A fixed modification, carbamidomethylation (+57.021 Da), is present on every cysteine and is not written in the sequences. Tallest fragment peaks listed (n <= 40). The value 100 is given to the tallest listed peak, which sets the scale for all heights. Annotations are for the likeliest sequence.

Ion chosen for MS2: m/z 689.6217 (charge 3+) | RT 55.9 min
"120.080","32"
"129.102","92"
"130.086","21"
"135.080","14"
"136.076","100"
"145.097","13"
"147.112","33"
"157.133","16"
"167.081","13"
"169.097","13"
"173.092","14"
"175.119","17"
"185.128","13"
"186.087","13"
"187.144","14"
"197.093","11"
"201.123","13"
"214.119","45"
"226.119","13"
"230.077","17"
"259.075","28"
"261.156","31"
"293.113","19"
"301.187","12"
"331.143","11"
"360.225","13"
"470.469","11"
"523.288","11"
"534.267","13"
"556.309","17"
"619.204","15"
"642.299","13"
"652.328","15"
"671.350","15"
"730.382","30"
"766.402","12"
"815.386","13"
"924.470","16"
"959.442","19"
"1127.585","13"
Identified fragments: 136.08 (imm Y) | 129.10 (y1-H2O+) | 147.11 (y1+) | 261.16 (y2+) | 259.08 (b2-H2O+) | 130.09 (y1-NH3+) | 959.44 (y8+) | 652.33 (y5+) | 619.20 (b6-H2O+) | 360.23 (y3+) | 815.39 (y6+) | 523.29 (y4+)
Candidate sequences: {"EM[Oxidation]DSGTLNDEGSYEYVNK": 0.90}
Monoisotopic mass: 2065.8422 Da; Precursor error: +0.5 ppm; Bonds covered: 7 of 17; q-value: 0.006; Stretches of unproven order: E1-E10, G11-S12

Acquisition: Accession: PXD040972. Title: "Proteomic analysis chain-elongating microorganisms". Conditions of this sample: organism: Clostridium kluyveri-dominated enrichment culture; material: cell pellet; medium: mineral medium. Enzyme used for proteolysis: trypsin. Recorded with HCD fragmentation (instrument: Q Exactive).